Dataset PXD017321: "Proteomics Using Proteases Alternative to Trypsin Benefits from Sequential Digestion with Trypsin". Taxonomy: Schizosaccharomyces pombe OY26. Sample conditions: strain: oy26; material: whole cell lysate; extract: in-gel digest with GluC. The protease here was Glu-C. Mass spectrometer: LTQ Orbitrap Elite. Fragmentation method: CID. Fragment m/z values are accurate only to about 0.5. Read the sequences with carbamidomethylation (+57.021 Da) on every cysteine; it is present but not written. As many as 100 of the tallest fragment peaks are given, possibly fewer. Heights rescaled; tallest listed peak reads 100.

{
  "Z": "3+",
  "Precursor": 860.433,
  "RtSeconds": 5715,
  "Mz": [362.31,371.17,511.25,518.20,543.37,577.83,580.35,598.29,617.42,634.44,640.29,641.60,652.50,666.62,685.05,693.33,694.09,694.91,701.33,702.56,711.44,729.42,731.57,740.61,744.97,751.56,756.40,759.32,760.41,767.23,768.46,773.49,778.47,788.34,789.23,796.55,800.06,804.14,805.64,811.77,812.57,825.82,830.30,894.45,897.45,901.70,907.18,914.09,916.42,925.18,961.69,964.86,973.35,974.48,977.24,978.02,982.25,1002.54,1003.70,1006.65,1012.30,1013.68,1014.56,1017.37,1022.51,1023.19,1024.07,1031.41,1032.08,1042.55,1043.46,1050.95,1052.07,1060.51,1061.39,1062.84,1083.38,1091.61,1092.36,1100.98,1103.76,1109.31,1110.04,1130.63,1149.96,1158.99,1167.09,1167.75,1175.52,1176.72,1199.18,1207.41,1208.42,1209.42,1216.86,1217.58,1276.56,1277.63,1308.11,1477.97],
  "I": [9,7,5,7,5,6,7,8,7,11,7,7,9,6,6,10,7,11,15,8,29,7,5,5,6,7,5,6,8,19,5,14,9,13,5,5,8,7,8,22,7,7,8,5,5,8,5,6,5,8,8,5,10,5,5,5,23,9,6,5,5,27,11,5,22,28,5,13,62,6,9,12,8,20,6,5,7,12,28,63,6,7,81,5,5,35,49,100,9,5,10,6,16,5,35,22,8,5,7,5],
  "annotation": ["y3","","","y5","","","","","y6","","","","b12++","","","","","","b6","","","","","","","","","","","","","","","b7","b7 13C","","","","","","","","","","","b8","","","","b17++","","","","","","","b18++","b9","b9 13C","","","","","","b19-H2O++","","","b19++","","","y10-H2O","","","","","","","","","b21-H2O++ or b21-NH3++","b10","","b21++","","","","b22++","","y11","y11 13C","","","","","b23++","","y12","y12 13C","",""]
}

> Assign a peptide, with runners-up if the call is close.
TTRTLQSLTTSLTNSNENVGVDVE
Match confidence: 0.99

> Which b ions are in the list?
b6, b7, b8, b9, b10, b12, b17, b18, b19, b21, b22 and b23.

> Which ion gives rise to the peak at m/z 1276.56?
For m/z 1276.56, the assignment is y12: the last 12 residues (TNSNENVGVDVE), charge 1+.

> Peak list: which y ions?
y3, y5, y6, y11 and y12.

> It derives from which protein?
Fatty acid synthase subunit alpha (fas2, Q10289), residues 1707 to 1730.